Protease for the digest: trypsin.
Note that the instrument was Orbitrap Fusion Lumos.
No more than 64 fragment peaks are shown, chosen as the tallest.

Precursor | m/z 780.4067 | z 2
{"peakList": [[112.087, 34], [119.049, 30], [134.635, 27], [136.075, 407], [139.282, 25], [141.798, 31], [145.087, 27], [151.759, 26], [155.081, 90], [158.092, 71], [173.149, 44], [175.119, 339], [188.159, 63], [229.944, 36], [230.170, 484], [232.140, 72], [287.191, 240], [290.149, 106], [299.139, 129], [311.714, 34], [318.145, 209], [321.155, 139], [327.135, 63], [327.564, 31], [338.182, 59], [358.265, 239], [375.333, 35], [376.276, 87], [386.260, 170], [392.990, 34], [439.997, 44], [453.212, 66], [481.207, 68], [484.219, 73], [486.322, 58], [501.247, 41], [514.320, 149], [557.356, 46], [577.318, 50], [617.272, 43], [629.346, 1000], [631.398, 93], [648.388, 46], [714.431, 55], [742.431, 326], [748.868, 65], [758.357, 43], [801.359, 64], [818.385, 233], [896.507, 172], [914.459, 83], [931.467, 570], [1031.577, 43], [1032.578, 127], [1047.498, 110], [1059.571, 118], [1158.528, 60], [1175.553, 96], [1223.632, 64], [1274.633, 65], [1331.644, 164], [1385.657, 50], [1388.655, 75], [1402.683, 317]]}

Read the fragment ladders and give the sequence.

Converting the precursor at m/z 780.4067 (2+) to neutral mass gives 1558.799 Da.

The y series is read from the C-terminus and starts from water plus a proton (19.018):
y1 175.119: +156.101 = R
y2 338.182: +163.063 = Y
y3 501.247: +163.065 = Y
y ion 818.385: +317.138 = possibly M + W (order not shown)
y ion 931.467: +113.082 = L/I
Last y ion to MH+: 628.34 = a stretch of undetermined residues

Start at 1.007 (a proton) and follow the b series from the N-terminus:
b1 287.191: +286.184 = G with the terminal +229.16
b2 386.260: +99.069 = V
b3 514.320: +128.060 = Q
b4 629.346: +115.026 = D
b5 742.431: +113.085 = L/I
b7 896.507: +154.076 = possibly G + P (order not shown)
b8 1059.571: +163.064 = Y
The whole peptide (MH+ - H2O) lies 482.22 above the last b ion, matching a stretch of undetermined residues

Result: [TMT6plex]-GVQDL[154.076]YYYR, incomplete where a mass is shown. Read L as L or I.

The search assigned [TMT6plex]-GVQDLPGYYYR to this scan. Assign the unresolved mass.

- PG: calculated 154.074, observed 154.076
Peptide mass: 1558.798 Da (calculated).

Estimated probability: 0.99
Assignments: y1 at 175.119 | y2 at 338.182 | y3 at 501.247 | y6 at 818.385 | y7 at 931.467 | b1 at 287.191 | b2 at 386.260 | b3 at 514.320 | b4 at 629.346 | b5 at 742.431 | b7 at 896.507 | b8 at 1059.571 | y1-NH3 at 158.092 | y2-NH3 at 321.155 | y3-NH3 at 484.219 | y6-NH3 at 801.359 | a2 at 358.265 | a3 at 486.322 | a5 at 714.431 | a8 at 1031.577 | int(PG) at 155.081 | int(YY-CO) at 299.139 | int(PGY) at 318.145 | int(YY) at 327.135 | int(PGYY) at 481.207 | imm. R-NH3 at 112.087 | imm. Y at 136.075 | intact tag at 230.170